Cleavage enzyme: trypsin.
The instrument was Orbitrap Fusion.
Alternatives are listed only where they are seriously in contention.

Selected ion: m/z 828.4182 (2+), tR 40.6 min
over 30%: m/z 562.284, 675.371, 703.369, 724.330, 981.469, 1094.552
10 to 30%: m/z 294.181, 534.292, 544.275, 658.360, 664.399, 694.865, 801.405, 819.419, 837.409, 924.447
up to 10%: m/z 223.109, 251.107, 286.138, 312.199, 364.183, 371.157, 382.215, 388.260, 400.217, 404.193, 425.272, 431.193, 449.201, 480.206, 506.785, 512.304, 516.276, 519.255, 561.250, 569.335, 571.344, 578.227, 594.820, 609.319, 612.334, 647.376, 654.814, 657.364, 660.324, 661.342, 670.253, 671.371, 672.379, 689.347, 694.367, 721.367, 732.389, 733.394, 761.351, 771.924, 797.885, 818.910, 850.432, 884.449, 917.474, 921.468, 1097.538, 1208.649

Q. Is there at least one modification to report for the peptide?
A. Modified: yes (oxidation on M12).

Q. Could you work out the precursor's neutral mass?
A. 1654.822 Da, i.e. (m/z − 1.00728) × 2.

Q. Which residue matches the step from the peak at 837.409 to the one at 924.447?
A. The spacing of 87.038 matches serine (S), whose residue mass is 87.032.

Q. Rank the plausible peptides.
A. YSPTLLGSIPFM[Oxidation]GEK
Conf.: firm

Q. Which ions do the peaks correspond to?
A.
ion	m/z
y13(2+)	703.369
y6	724.330
y9	981.469
b5	562.284
y10	1094.552
b6	675.371
b5-18	544.275
y8	924.447
b8	819.419
b8-18	801.405
y7	837.409
a5	534.292
y13-17(2+)	694.865
b4	449.201
int(PTLL)	425.272
b6-18	657.364
int(PFM[Oxidation]GE)	578.227
b7	732.389
y9-64	917.474
b4-18	431.193
y4	480.206
a6	647.376
a2	223.109
y13-18(2+)	694.367
int(SPT)	286.138
y13-64(2+)	671.371

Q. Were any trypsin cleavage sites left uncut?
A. Missed cleavages: none.

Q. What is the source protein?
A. Glyceraldehyde-3-phosphate dehydrogenase (NADP+) (gapN, A0AAC9D1B9, Flavobacterium anhuiense), residues 45 to 59.

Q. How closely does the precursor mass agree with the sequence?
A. Error -3.5 ppm vs. calculated m/z 828.4211.

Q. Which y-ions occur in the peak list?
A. y4, y6, y7, y8, y9, y10 and y13.